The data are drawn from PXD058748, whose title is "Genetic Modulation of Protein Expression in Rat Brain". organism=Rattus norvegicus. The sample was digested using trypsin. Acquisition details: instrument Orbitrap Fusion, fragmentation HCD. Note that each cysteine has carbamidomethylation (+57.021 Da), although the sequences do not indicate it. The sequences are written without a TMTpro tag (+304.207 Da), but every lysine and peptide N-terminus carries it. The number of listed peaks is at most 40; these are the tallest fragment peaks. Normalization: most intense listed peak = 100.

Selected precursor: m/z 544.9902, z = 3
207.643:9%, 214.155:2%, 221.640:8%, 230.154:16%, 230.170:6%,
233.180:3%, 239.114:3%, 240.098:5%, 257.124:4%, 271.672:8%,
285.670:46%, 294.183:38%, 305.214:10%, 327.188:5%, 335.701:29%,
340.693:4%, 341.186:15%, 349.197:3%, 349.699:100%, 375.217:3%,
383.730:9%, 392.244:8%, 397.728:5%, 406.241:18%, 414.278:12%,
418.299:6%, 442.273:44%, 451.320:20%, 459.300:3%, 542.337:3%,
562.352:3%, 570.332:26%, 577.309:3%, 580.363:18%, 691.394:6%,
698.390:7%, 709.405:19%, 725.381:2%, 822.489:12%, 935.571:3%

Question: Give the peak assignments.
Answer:
- y1+ +K, 451.320
- y2+ +E, 580.363
- y3+ +E, 709.405
- y4+ +L, 822.489
- y5+ +L, 935.571
- b1+ +H, 442.273
- b1++, 221.640
- b2+ +Q, 570.332
- b2++, 285.670
- b3+ +Q, 698.390
- b3++, 349.699
- b4++ +L, 406.241
- y2-H2O+, 562.352
- y3-H2O+, 691.394
- b3-H2O++, 340.693
- b3-NH3++, 341.186
- b4-NH3++, 397.728
- a1+, 414.278
- a2+, 542.337
- int QQ, 257.124
- cleaved tag, 305.214

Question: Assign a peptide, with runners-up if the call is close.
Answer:
  HQQLLEEK, 0.99